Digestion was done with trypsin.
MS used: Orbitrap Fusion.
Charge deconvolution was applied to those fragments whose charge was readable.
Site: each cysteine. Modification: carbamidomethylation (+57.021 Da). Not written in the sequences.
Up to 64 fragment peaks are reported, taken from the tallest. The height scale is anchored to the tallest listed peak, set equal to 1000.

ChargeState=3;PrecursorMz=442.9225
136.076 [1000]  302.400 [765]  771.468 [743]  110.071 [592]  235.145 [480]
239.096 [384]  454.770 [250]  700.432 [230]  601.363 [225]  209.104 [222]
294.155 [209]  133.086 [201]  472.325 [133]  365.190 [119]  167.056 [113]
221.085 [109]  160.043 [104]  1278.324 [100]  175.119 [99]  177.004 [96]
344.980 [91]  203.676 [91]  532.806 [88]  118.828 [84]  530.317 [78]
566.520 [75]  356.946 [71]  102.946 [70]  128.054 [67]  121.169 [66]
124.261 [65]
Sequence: VYGVHAVEALLR - 0.99
Formula: C61H99N17O16; Calculated monoisotopic mass: 1325.7456 Da; Precursor error: +0.1 ppm; Backbone bonds with an ion: 7 of 11; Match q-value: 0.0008; Order taken from the database: V1-Y2, G3-V4, A9-L11
Assigned peaks: 110.071 = Imm-H; 136.076 = Imm-Y; 175.119 = y1; 209.104 = int. HA; 235.145 = a2; 294.155 = int. GVH; 365.190 = int. GVHA; 454.770 = y8^2+; 472.325 = y4; 532.806 = y10^2+; 601.363 = y5; 700.432 = y6; 771.468 = y7